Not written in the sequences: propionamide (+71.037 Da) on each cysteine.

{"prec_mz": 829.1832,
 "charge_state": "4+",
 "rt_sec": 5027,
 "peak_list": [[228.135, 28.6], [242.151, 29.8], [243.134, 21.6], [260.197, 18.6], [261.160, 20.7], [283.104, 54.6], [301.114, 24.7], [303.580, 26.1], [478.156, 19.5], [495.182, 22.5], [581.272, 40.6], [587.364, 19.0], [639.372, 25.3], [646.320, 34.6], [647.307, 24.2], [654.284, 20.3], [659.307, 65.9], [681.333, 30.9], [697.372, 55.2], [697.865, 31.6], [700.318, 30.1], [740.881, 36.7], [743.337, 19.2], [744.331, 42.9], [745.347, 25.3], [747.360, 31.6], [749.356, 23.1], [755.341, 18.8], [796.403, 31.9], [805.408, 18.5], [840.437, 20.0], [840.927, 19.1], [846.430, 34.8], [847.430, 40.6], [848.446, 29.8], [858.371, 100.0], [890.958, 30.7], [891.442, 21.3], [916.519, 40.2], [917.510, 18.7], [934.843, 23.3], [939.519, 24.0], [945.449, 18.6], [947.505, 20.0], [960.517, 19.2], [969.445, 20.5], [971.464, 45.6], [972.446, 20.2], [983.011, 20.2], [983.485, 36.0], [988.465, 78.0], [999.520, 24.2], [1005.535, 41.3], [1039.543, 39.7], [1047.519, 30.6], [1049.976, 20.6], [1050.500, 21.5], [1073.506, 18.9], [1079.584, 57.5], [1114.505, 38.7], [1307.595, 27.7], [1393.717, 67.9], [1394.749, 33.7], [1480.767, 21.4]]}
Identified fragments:
mz,ion
260.197,y2
283.104,b3-18
301.114,b3
495.182,b5-18
697.372,y12^2
740.881,y13^2
755.341,b7-18
796.403,y14-17^2
840.437,y15^2
890.958,y16^2
939.519,y8
947.505,y17^2
983.011,y18^2
1039.543,y19^2
1393.717,y12
1480.767,y13
Putative peptide: EGNPDLFLNHVLALTAQSPDIEHLNEVSLK
Confidence: 90%
Not ruled out: none close
Elemental formula: C147H233N39O48; Calculated monoisotopic mass: 3312.6990 Da; Explained intensity: 25%; Cleavages seen: 10 of 29; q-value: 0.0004; Observed mass: 3312.704 Da; Order not fixed by the main ion series: E1-N3, P4-V11, A16-Q17, P19-E22, H23-S28, L29-K30

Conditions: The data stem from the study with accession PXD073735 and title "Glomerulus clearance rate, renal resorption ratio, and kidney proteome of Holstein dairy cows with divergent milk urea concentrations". The biological source of the sample is Bos taurus. The digest was prepared with trypsin. Source instrument: Q Exactive HF.